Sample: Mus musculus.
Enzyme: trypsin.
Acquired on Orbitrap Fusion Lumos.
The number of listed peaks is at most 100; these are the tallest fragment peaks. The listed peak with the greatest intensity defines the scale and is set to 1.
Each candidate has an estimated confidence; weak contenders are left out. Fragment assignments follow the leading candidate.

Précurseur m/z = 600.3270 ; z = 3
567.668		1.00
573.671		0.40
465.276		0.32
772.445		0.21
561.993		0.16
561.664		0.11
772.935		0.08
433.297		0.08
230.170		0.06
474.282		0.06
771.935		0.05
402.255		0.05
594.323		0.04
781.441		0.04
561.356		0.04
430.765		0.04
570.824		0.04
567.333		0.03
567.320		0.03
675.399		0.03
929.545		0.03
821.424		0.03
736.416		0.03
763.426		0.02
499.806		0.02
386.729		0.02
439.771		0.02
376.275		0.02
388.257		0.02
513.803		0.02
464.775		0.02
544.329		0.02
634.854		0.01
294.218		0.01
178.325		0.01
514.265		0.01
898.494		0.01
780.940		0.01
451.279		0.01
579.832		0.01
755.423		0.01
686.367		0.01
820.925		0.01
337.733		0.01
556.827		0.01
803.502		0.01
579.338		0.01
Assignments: 376.275 is y1+, 433.297 is y2+, 561.356 is y3+, 675.399 is y4+, 772.445 is y5+, 386.729 is y5++, 294.218 is b1++, 337.733 is b2++, 803.502 is b3+, 402.255 is b3++, 430.765 is b4++, 514.265 is b5++, 544.329 is y3-NH3+, 755.423 is y5-NH3+, 898.494 is y7-H3PO4+, 929.545 is b5-H3PO4+, 465.276 is b5-H3PO4++, 513.803 is b6-H3PO4++, 570.824 is b7-H3PO4++, 634.854 is b8-H3PO4++, 567.668 is precursor-H3PO4+++, 594.323 is precursor-H2O+++, 230.170 is whole tag
Assignment: (tmt)-K(tmt)SEGS(ph)PNQGK(tmt)
Est. probability: 99%
Also possible: none
Modifications: a TMT 6/10/11-plex tag on the N-terminus, a TMT 6/10/11-plex tag on K1, phosphorylation on S5 and a TMT 6/10/11-plex tag on K10
Calculated monoisotopic mass: 1797.9595 Da
Mass error: -0.2 ppm
Share of listed intensity explained: 63%
Cleavages seen: 9 of 9
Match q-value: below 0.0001
From protein: Ribosome-binding protein 1 (Rrbp1, Q99PL5)
Residues: 762-771
Taxon: Mus musculus
Precursor neutral mass: 1797.959 Da